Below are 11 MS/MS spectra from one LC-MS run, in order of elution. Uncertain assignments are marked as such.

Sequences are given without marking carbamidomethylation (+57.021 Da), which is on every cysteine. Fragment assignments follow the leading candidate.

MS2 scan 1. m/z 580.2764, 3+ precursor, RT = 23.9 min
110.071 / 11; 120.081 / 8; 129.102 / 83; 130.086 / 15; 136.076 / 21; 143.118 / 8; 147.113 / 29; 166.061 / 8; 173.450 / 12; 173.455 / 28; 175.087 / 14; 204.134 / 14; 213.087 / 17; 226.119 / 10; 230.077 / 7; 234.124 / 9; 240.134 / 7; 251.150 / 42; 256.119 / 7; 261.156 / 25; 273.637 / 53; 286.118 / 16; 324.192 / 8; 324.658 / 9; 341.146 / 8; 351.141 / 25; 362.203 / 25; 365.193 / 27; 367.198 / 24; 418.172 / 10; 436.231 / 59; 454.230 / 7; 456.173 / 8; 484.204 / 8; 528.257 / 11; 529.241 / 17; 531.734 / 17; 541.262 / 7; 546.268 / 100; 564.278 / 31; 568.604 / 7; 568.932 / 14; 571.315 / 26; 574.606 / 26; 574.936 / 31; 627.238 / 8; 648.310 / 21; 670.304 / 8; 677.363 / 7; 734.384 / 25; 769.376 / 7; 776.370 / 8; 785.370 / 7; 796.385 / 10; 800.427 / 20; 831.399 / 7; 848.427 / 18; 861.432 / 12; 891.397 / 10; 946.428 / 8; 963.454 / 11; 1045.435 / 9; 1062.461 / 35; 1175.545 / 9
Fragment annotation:
110.071 → imm(H)
129.102 → y1-H2O
130.086 → y1-NH3
147.113 → y1
213.087 → int. PD
230.077 → int. DN
251.150 → b2
261.156 → y2
273.637 → y4-H2O++
324.658 → b6++
341.146 → int. PDQ
362.203 → y3
365.193 → b3
418.172 → int. W[+15.9949]TN
436.231 → b4
456.173 → int. PDQD
531.734 → b10++
546.268 → y4-H2O
564.278 → y4
574.606 → precursor-NH3+++
574.936 → precursor-NH3+++ 13C
627.238 → int. PDQDNG
648.310 → b6
677.363 → y5
734.384 → y6
776.370 → b7
831.399 → y7-NH3
848.427 → y7
891.397 → b8
946.428 → y8-NH3
963.454 → y8
1045.435 → b10-NH3
1062.461 → b10
1175.545 → b11
Top hit: LHNAPDQDNGIW[+15.9949]TNK - 0.90
Elemental formula: C74H111N23O26; Calculated mass: 1737.8071 Da; Precursor mass error: +0.2 ppm; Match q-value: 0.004; Protein's organism: Sulfurospirillum multivorans

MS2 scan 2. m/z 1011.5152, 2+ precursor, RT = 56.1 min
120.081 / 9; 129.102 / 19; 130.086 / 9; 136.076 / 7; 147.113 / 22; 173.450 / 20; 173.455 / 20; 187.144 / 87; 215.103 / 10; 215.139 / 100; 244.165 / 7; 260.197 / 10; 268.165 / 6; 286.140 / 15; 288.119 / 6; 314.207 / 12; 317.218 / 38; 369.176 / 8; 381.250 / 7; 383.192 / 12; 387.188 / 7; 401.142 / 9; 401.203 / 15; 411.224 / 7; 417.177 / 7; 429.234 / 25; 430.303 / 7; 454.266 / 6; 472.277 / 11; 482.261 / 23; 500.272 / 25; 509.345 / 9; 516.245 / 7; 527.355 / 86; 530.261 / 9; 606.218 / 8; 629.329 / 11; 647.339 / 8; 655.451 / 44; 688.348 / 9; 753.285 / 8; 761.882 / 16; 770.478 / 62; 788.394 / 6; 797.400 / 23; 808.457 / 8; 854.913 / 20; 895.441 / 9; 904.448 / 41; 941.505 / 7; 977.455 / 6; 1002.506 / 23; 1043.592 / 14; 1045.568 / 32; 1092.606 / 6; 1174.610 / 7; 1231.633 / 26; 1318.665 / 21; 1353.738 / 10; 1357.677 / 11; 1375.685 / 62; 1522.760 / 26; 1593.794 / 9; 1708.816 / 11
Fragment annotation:
120.081 → imm(F)
129.102 → y1-H2O
130.086 → y1-NH3
147.113 → y1
187.144 → a2
215.103 → int. VD
215.139 → b2
260.197 → y2
268.165 → int. PIG
286.140 → int. VDA
314.207 → b3
317.218 → y3
381.250 → int. PIGL
411.224 → b4-H2O
429.234 → b4
430.303 → y4
454.266 → int. DKPI
472.277 → a5
482.261 → b5-H2O
500.272 → b5
527.355 → y5
629.329 → b6-H2O
647.339 → b6
655.451 → y6
688.348 → y13++
761.882 → y14++
770.478 → y7
788.394 → y15-H2O++
797.400 → y15++
854.913 → y16++
895.441 → y17-H2O++
904.448 → y17++
977.455 → b10
1002.506 → precursor-H2O++
1045.568 → y9
1174.610 → y10
1231.633 → y11
1318.665 → y12
1357.677 → y13-H2O
1375.685 → y13
1522.760 → y14
1593.794 → y15
1708.816 → y16
Top hit: TIVDAFGSGEGW[+31.9898]DKPIGLK - 0.90
Elemental formula: C91H140N22O30; Calculated mass: 2021.0106 Da; Precursor mass error: +2.6 ppm; Protein's organism: Sulfurospirillum multivorans

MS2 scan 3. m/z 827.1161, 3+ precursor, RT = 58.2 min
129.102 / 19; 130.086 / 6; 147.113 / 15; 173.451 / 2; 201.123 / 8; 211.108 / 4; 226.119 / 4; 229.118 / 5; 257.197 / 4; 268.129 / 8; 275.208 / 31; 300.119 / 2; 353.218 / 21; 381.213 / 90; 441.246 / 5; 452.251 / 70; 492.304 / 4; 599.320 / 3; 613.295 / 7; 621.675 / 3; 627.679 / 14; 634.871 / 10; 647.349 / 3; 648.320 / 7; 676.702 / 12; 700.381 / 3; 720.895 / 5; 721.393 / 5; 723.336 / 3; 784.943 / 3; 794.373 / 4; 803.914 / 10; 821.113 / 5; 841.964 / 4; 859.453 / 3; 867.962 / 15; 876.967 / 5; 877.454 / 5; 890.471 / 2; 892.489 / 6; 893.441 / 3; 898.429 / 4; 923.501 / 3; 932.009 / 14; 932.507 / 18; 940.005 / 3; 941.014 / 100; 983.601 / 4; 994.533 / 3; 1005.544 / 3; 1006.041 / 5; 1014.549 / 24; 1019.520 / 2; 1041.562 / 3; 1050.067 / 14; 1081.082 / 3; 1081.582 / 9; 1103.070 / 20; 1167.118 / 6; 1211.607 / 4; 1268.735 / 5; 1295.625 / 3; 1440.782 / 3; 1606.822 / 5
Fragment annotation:
129.102 → y1-H2O
130.086 → y1-NH3
147.113 → y1
201.123 → int. LD-CO
211.108 → b2
229.118 → int. LD
257.197 → y2-H2O
268.129 → b3
275.208 → y2
353.218 → a4
381.213 → b4
441.246 → int. PTNK
452.251 → b5
492.304 → y8++
599.320 → b6
613.295 → int. PTNKGD
634.871 → y11++
720.895 → y13++
721.393 → y13++ 13C
784.943 → y14++
821.113 → precursor-H2O+++
841.964 → y15++
892.489 → y16++
932.507 → y17-NH3++
941.014 → y17++
983.601 → y8
1005.544 → y18-H2O++
1006.041 → y18-NH3++
1014.549 → y18++
1041.562 → y19-NH3++
1050.067 → y19++
1103.070 → b21++
1167.118 → b22++
1211.607 → b12
1268.735 → y11
1440.782 → y13
Top hit: IN[-17.0265]GLAFPTNKGDGLDRPILNDKK - 0.70

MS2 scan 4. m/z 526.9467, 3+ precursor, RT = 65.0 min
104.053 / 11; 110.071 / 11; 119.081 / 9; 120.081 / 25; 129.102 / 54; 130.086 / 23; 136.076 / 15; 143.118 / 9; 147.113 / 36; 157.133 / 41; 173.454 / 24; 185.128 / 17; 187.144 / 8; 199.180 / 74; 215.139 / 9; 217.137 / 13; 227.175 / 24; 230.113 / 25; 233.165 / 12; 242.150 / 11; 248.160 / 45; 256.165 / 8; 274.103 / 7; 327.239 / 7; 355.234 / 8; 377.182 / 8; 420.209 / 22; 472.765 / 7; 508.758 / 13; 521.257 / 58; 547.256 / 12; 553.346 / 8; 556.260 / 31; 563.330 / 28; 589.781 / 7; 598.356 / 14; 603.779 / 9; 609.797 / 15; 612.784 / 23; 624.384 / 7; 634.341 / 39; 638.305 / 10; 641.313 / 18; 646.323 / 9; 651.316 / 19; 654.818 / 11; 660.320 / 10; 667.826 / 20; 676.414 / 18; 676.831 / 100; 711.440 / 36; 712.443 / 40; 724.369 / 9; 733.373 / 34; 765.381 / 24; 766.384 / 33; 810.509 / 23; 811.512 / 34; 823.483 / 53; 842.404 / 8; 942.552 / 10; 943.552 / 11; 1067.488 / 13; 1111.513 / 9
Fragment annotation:
104.053 → imm(M)
129.102 → y1-H2O
130.086 → y1-NH3
147.113 → y1
199.180 → a2
227.175 → b2
242.150 → int. AAV
256.165 → int. LAA
355.234 → int. LAAV
547.256 → y10-H2O++
556.260 → y10++
641.313 → y12++
667.826 → y13-H2O++
676.831 → y13++
724.369 → y14-H2O++
733.373 → y14++
1111.513 → y10
Top hit: LLAAVPAINDMATIK and a calcium ion in place of two protons (+37.947 Da), position not fixed by the fragments - 0.40

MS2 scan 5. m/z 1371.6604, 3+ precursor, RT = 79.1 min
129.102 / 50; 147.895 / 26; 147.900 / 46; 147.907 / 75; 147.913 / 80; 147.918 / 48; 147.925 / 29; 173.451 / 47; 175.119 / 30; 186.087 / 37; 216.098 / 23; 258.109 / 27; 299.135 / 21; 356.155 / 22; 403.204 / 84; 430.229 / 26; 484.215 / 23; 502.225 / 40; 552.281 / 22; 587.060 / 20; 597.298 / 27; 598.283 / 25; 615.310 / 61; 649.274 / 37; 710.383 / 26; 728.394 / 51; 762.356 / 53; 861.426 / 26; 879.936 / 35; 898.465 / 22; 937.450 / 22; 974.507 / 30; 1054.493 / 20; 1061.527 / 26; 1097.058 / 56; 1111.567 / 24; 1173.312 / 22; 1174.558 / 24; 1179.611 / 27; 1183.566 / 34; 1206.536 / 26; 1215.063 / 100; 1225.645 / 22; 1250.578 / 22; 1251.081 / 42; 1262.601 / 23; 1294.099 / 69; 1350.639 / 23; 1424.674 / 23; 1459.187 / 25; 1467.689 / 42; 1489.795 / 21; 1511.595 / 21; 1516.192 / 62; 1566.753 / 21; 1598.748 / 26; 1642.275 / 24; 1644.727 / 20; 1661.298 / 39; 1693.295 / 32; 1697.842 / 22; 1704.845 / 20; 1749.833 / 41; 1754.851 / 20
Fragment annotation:
175.119 → y1
186.087 → b2
216.098 → int. SQ
356.155 → b4-H2O
403.204 → y3
430.229 → int. TSQL
484.215 → b5-H2O
502.225 → b5
597.298 → b6-H2O
598.283 → b6-NH3
615.310 → b6
649.274 → y5
710.383 → b7-H2O
728.394 → b7
762.356 → y6
861.426 → y7
879.936 → y15++
898.465 → b9-H2O
937.450 → y16++
974.507 → y8
1061.527 → b10-H2O
1111.567 → y9
1215.063 → y21++
1250.578 → y22++
1251.081 → y22++ 13C
1294.099 → y23++
1350.639 → y24++
1459.187 → y26-NH3++
1467.689 → y26++
1566.753 → y28-CH4SO++
1598.748 → y28++
1642.275 → y29++
Top hit: NATSQLLTSYVSFISAPTQNDDGSM[+15.9949]KEVHIVLMDNNR with an M+1 precursor - 0.90
Elemental formula: C174H279N49O62S2; Calculated mass: 4110.9627 Da; Protein's organism: Sulfurospirillum multivorans

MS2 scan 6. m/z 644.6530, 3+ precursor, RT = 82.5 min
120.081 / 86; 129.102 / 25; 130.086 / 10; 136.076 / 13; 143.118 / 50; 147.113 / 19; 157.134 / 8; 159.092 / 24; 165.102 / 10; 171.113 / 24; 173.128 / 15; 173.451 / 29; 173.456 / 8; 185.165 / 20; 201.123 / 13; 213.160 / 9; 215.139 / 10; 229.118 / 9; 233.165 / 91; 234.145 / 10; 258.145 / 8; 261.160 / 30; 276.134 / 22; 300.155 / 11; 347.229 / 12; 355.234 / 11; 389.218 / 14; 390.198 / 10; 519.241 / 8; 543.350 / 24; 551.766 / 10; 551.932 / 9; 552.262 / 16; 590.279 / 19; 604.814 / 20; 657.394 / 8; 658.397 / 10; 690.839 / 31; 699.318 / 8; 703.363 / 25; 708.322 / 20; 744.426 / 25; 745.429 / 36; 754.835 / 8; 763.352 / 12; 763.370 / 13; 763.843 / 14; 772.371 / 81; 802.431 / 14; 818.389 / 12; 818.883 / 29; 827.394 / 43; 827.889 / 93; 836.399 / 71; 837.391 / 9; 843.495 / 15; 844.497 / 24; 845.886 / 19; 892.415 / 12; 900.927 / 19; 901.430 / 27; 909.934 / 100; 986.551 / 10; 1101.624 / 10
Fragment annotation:
120.081 → imm(F)
129.102 → y1-H2O
130.086 → y1-NH3
136.076 → imm(Y)
147.113 → y1
185.165 → int. IV-CO
213.160 → int. IV
233.165 → a2
258.145 → y2-H2O
261.160 → b2
276.134 → int. FQ
389.218 → b3
390.198 → y3
519.241 → y4
590.279 → y5
690.839 → y13++
703.363 → y6
763.370 → y14-H2O++
772.371 → y14++
802.431 → y7
827.394 → y15-H2O++
827.889 → y15-NH3++
836.399 → y15++
900.927 → y16-H2O++
901.430 → y16-H2O++ 13C
909.934 → y16++
986.551 → y9
Top hit: IFQYGDAIAIVLAENEK plus a calcium ion in place of two protons (+37.947 Da), site not determined - 0.90
Protein's organism: Sulfurospirillum multivorans

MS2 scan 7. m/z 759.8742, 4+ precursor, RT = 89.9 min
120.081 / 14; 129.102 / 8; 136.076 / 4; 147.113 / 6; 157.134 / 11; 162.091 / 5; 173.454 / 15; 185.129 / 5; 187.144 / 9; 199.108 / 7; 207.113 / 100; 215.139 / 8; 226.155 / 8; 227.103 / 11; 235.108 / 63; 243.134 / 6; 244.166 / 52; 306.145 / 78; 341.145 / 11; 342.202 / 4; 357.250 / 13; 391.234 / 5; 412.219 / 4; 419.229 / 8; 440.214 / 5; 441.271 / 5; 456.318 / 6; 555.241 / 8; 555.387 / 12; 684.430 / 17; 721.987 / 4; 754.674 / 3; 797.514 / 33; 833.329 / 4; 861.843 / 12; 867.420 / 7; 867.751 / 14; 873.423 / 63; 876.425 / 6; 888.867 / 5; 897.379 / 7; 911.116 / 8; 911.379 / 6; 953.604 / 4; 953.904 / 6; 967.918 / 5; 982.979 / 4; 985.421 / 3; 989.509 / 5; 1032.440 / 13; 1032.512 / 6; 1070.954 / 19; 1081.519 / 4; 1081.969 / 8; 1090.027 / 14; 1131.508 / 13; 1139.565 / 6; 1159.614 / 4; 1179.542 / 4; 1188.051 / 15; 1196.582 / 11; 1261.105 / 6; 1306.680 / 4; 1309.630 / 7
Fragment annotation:
120.081 → imm(F)
129.102 → y1-H2O
147.113 → y1
157.134 → int. AL-CO
185.129 → int. AL
199.108 → int. PE-CO
207.113 → a2
215.139 → int. LE-CO
226.155 → y2-H2O
227.103 → int. PE
235.108 → b2
243.134 → int. LE
244.166 → y2
306.145 → b3
341.145 → int. PEN
342.202 → int. VLE
357.250 → y3
391.234 → a4
419.229 → b4
440.214 → int. PENV
441.271 → int. VLEV
456.318 → y4
555.241 → int. PENVD
555.387 → y5
684.430 → y6
797.514 → y7
953.604 → y9
982.979 → y18++
1032.512 → y19++
1081.519 → y20-NH3++
1090.027 → y20++
1139.565 → y21++
1196.582 → y22++
1261.105 → y23++
1309.630 → y24++
Top hit: SFALPENVDVENIEASSENGVLEVVLPK and a calcium ion in place of two protons (+37.947 Da), position not fixed by the fragments - 0.90
Protein's organism: Sulfurospirillum multivorans

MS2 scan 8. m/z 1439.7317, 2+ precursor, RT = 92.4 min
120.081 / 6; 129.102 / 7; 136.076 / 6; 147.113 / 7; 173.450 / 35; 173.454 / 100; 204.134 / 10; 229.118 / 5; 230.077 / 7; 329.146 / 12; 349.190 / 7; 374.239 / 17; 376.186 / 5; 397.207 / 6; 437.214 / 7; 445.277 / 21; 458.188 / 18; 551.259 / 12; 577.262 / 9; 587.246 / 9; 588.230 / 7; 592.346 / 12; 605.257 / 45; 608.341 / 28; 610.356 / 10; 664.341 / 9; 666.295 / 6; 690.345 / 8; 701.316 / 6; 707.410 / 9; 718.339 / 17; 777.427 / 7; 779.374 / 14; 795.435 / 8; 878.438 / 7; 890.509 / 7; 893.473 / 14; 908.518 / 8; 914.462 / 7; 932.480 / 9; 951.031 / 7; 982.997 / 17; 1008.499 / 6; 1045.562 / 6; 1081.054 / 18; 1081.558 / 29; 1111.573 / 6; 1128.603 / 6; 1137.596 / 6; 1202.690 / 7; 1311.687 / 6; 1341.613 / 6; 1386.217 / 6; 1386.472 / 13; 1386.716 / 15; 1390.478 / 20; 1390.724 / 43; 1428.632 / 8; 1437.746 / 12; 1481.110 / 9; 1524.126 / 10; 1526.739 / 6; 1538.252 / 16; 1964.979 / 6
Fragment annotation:
120.081 → imm(F)
129.102 → y1-H2O
136.076 → imm(Y)
147.113 → y1
230.077 → b2
329.146 → b3
349.190 → y3
376.186 → int. VEF
458.188 → b4
577.262 → a5
587.246 → b5-H2O
588.230 → b5-NH3
605.257 → b5
666.295 → y6
690.345 → a6
701.316 → b6-NH3
718.339 → b6
779.374 → y7
914.462 → b8
982.997 → y18++
1081.054 → y20++
1081.558 → y20++ 13C
1137.596 → y21++
1341.613 → y12
1526.739 → y14
1964.979 → y18
Top hit: NN[+0.9840]VEFIPVPELVGKDNYAVLDAMMAK - 0.50; or N[+0.9840]NVEFIPVPELVGKDNYAVLDAMMAK - 0.40
Positional isomers that this scan does not fully resolve.
Protein's organism: Sulfurospirillum multivorans

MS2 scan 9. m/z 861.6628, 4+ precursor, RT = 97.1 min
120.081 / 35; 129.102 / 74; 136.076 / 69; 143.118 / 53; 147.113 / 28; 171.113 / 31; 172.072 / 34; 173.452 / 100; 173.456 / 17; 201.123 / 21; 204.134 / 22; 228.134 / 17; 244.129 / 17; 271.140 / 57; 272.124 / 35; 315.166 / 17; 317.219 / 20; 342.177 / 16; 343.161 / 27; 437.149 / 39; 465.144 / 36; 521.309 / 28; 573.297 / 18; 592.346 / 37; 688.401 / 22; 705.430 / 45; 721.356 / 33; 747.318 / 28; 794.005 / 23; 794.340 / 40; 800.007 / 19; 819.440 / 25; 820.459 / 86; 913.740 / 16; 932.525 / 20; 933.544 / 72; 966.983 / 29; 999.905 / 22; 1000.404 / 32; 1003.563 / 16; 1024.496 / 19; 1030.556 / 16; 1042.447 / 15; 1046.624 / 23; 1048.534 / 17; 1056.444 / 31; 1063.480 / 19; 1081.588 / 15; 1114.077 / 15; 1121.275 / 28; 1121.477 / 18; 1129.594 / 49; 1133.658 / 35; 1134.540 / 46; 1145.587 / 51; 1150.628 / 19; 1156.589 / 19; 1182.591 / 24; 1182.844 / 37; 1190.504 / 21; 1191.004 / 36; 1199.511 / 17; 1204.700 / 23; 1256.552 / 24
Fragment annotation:
120.081 → imm(F)
129.102 → y1-H2O
136.076 → imm(Y)
147.113 → y1
228.134 → int. GIG
317.219 → y3
521.309 → y5
592.346 → y6
688.401 → y7-NH3
705.430 → y7
820.459 → y8
933.544 → y9
999.905 → b20++
1000.404 → b20++ 13C
1024.496 → y20++
1046.624 → y10
1056.444 → b21++
1063.480 → b11
1133.658 → y11
1134.540 → y22++
1190.504 → b24-H2O++
1191.004 → b24-NH3++
1199.511 → b24++
1204.700 → y12
Top hit: TDKYNAAGNAGIGYDGGMFGLQASLIDLAGFGLK with a calcium ion in place of two protons (+37.947 Da); the site is not settled - 0.40

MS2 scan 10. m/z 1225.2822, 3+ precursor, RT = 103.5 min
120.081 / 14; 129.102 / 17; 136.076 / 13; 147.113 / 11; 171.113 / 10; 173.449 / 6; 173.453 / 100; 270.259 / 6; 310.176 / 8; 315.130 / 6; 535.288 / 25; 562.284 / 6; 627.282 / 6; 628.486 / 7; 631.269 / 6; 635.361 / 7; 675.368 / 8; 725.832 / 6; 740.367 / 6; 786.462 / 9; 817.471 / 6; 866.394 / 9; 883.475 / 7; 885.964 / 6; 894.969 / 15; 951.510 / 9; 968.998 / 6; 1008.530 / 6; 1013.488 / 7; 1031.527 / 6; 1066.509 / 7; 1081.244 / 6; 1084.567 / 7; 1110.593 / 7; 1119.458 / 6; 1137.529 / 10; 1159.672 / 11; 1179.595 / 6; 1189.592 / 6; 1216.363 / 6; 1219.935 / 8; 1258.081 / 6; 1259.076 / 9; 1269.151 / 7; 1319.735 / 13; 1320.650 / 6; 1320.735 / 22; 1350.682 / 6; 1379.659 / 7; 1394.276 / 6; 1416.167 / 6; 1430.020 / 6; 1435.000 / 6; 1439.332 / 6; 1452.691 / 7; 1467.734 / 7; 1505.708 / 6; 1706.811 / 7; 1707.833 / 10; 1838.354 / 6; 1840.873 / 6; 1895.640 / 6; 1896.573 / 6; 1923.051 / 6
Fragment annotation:
120.081 → imm(F)
129.102 → y1-H2O
136.076 → imm(Y)
147.113 → y1
171.113 → b2
310.176 → y2
627.282 → y5
740.367 → y6
817.471 → b7
885.964 → b17-H2O++
894.969 → b17++
951.510 → b18++
1008.530 → b19++
1137.529 → y9
1258.081 → y22++
1379.659 → y11
Top hit: VAFFRPVILDGSGADKDINFMLEYYALGMEYK with an M+1 precursor - 0.90
Elemental formula: C171H254N38O48S2; Calculated mass: 3671.8044 Da; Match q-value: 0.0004; Protein's organism: Sulfurospirillum multivorans

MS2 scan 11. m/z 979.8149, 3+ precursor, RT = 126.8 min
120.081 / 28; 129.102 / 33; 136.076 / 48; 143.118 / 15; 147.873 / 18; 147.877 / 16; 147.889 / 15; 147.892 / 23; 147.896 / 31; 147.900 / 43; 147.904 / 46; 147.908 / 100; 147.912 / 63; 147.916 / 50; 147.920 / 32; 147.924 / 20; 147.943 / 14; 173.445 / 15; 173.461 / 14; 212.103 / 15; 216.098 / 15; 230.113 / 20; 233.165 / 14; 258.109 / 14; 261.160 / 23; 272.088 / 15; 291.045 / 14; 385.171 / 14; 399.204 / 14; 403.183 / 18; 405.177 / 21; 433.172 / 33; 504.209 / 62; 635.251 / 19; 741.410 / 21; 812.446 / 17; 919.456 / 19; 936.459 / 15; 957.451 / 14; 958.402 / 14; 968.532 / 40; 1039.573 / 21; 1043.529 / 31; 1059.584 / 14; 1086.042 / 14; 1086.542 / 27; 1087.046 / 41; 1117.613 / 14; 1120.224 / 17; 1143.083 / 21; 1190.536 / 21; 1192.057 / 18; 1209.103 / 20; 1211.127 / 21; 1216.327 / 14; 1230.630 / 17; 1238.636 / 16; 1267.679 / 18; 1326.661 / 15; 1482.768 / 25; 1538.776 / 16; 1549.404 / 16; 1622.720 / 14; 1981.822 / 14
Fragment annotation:
129.102 → y1-H2O
136.076 → imm(Y)
212.103 → b2-H2O
230.113 → b2
433.172 → b4-NH3
504.209 → b5-NH3
635.251 → b6-NH3
741.410 → y6
812.446 → y7
968.532 → y9
1039.573 → y10
1086.542 → y21++
1087.046 → y21++ 13C
1143.083 → y22++
1267.679 → y12
Top hit: QTGYAMLSSGSVQEVMDLAGVAHLCAIK with an M+1 precursor - 0.65; or QTGYAMLSSGSVQ[+0.9840]EVMDLAGVAHLCAIK - 0.20
Either deamidation, or the instrument picked a heavier isotope.
Protein's organism: Sulfurospirillum multivorans

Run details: The study covers Sulfurospirillum multivorans and Sulfurospirillum cavolei NBRC 109482. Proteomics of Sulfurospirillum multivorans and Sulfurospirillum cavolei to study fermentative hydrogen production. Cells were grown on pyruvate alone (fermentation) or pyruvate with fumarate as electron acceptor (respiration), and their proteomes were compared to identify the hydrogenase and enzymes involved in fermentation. Sample conditions: material: cells; extract: crude extract, short SDS gel cleanup. Digested with trypsin. Fragmentation was carried out by HCD, with Orbitrap Fusion as the instrument.